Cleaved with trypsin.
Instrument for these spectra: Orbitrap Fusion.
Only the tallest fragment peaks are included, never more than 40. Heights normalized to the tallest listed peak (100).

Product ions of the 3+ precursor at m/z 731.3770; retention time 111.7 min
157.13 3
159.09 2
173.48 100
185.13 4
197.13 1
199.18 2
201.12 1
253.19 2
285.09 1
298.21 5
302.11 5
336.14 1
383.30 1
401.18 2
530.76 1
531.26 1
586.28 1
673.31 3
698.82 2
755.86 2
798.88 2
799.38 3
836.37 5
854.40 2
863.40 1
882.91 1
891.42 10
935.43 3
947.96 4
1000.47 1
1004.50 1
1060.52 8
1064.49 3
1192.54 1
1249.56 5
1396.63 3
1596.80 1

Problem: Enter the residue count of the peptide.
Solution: The peptide has 19 residues.

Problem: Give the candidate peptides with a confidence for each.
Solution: LALIGQSLFGQEVYSHLC[Carboxymethyl]R 99%

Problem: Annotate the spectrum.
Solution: a2 at 157.13, b2 at 185.13, b3 at 298.21, y2 at 336.14, y4 at 586.28, y5 at 673.31, y11(2+) at 698.82, y13(2+) at 798.88, y13(2+) 13C at 799.38, y6 at 836.37, y14-NH3(2+) at 854.40, y15-NH3(2+) at 882.91, y15(2+) at 891.42, y16(2+) at 947.96, y17(2+) at 1004.50, y8 at 1064.49, y9 at 1192.54, y10 at 1249.56, y11 at 1396.63

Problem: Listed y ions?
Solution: y2, y4, y5, y6, y8, y9, y10, y11, y13, y15, y16 and y17.

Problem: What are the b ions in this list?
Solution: b2 and b3.